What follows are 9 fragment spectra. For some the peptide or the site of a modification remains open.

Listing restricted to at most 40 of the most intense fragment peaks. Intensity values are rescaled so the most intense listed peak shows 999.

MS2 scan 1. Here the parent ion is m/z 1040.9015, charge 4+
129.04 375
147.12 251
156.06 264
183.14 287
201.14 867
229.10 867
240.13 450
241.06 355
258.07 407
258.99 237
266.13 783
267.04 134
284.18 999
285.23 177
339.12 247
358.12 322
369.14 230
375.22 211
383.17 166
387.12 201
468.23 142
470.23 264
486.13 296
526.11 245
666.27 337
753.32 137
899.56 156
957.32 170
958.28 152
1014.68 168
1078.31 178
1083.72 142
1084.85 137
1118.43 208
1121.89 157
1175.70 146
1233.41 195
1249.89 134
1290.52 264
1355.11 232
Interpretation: not identified

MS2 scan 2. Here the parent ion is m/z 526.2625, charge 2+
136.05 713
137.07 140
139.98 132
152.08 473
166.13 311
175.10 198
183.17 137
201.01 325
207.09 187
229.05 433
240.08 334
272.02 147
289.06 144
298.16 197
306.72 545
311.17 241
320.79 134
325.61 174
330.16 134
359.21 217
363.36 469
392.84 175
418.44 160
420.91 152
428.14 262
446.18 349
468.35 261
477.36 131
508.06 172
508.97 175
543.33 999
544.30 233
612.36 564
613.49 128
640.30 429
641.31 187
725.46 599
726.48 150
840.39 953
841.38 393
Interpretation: IDIS(+79.97)PSALR
Certainty: confident, 99%
Close rivals: -
Mods: phosphorylation on S4
Order taken from the database: I1-D2, I3-S4, A7-L8
Fragment annotation: 175.10 (y1); 359.21 (y3); 446.18 (y4); 543.33 (y5); 229.05 (b2); 612.36 (y6-H3PO4); 306.72 (y6-H3PO4++); 725.46 (y7-H3PO4); 363.36 (y7-H3PO4++); 840.39 (y8-H3PO4); 420.91 (y8-H3PO4++); 201.01 (a2); 477.36 (precursor-H3PO4++); 544.30 (y5 13C); 613.49 (y6-H3PO4 13C); 726.48 (y7-H3PO4 13C); 841.38 (y8-H3PO4 13C)

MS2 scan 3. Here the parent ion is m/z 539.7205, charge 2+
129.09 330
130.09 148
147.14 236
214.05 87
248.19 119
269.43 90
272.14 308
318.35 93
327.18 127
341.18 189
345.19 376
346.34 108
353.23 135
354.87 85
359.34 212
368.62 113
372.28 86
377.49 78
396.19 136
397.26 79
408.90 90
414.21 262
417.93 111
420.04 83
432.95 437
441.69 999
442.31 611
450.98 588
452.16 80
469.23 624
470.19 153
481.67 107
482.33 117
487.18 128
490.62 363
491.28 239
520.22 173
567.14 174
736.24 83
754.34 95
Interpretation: RDS(+79.97)KS(+79.97)PTK
Certainty: confident, 99%
Close rivals: -
Mods: phosphorylation on S3 and phosphorylation on S5
Order taken from the database: R1-D2, S3-K4
Fragment annotation: 147.14 (y1); 248.19 (y2); 345.19 (y3); 272.14 (b2); 567.14 (b4); 327.18 (y3-H2O); 414.21 (y4-H3PO4); 341.18 (b3-H3PO4); 469.23 (b4-H3PO4); 417.93 (b7-H3PO4++); 129.09 (a1); 490.62 (precursor-H3PO4++); 470.19 (b4-H3PO4 13C)

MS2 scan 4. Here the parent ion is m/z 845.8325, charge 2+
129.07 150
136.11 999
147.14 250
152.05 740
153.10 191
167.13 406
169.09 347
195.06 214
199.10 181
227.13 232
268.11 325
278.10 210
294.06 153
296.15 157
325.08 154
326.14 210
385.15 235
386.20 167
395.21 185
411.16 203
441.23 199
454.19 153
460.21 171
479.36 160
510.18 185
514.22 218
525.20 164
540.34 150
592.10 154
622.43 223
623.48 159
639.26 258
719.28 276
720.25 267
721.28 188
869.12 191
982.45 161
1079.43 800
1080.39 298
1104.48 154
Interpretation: MS(+79.97)PTDPLDDEDTFK
Certainty: fairly confident, 85%
Close rivals: MSPT(+79.97)DPLDDEDTFK [doubtful, 10%]
The peaks do not settle the modification site.
Mods: phosphorylation on S2
Order taken from the database: M1-D5, L7-D9
Fragment annotation for the leading candidate: 147.14 (y1); 294.06 (y2); 395.21 (y3); 510.18 (y4); 639.26 (y5); 982.45 (y8); 1079.43 (y9); 540.34 (y9++); 129.07 (y1-H2O); 514.22 (b5-H3PO4); 1080.39 (y9 13C)

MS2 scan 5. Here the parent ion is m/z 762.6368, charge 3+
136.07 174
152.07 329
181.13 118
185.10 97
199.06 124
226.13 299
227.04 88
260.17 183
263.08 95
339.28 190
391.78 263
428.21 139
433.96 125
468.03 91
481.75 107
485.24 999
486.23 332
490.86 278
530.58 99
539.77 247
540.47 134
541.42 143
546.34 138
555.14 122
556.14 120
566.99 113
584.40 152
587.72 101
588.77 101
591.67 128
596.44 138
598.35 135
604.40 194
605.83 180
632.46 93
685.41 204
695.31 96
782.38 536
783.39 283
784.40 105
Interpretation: unidentified

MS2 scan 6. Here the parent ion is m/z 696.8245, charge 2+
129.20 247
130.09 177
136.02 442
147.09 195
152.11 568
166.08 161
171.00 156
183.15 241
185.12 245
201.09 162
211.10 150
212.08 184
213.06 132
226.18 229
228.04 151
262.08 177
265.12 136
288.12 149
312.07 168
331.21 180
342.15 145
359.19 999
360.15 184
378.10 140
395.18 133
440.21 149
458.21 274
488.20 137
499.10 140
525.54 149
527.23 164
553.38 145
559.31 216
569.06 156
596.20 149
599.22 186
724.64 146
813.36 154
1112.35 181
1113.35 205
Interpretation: LPS(+79.97)SDNLQVPDK
Certainty: leaning, 65%
Close rivals: LPSS(+79.97)DNLQVPDK [doubtful, 35%]
The peaks do not settle the modification site.
Fragment annotation for the leading candidate: 147.09 (y1); 262.08 (y2); 359.19 (y3); 458.21 (y4); 813.36 (y7); 211.10 (b2); 378.10 (b3); 342.15 (y3-NH3); 440.21 (y4-H2O); 596.20 (b6-H3PO4); 183.15 (a2)

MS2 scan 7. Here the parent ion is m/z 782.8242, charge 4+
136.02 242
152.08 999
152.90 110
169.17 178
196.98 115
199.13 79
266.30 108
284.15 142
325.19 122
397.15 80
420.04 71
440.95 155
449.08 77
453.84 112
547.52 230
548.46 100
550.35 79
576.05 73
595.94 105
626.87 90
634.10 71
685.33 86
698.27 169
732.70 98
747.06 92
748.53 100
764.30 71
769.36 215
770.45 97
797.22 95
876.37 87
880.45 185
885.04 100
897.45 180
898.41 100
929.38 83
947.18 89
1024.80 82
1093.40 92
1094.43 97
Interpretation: unassigned

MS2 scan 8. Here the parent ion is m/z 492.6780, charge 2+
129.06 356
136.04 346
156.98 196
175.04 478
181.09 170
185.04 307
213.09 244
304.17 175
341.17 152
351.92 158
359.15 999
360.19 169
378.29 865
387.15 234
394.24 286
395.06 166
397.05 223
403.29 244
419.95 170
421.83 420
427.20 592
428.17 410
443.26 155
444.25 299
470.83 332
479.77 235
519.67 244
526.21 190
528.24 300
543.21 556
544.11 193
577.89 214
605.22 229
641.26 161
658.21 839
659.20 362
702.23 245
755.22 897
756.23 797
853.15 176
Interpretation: MPDDS(+79.97)PSR
Certainty: fairly confident, 95%
Close rivals: -
Mods: phosphorylation on S5
Order taken from the database: P6-S7
Fragment annotation: 175.04 (y1); 359.15 (y3); 526.21 (y4); 641.26 (y5); 756.23 (y6); 853.15 (y7); 427.20 (y7++); 156.98 (y1-H2O); 341.17 (y3-H2O); 543.21 (y5-H3PO4); 658.21 (y6-H3PO4); 755.22 (y7-H3PO4); 528.24 (b5-H3PO4); 360.19 (y3 13C); 544.11 (y5-H3PO4 13C); 659.20 (y6-H3PO4 13C)

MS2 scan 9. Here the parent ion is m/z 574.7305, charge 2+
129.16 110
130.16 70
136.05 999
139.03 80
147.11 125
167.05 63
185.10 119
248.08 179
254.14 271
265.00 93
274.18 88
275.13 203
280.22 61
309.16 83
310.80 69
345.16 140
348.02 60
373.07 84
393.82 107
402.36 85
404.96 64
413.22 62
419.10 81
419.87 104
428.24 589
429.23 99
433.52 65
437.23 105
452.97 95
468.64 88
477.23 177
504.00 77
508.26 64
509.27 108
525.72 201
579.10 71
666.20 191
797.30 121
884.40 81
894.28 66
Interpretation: S(+79.97)PSMSTTETK
Certainty: fairly confident, 95%
Close rivals: -
Mods: phosphorylation on S1
Order taken from the database: S1-P2, T6-E8
Fragment annotation: 147.11 (y1); 248.08 (y2); 579.10 (y5); 666.20 (y6); 797.30 (y7); 884.40 (y8); 265.00 (b2); 167.05 (b2-H3PO4); 254.14 (b3-H3PO4); 525.72 (precursor-H3PO4++)

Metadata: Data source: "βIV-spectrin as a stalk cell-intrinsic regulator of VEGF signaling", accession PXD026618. Organism(s): Mus musculus. The spectra were recorded on Orbitrap Fusion Lumos. Low-resolution MS/MS; allow 0.5 m/z on fragment masses.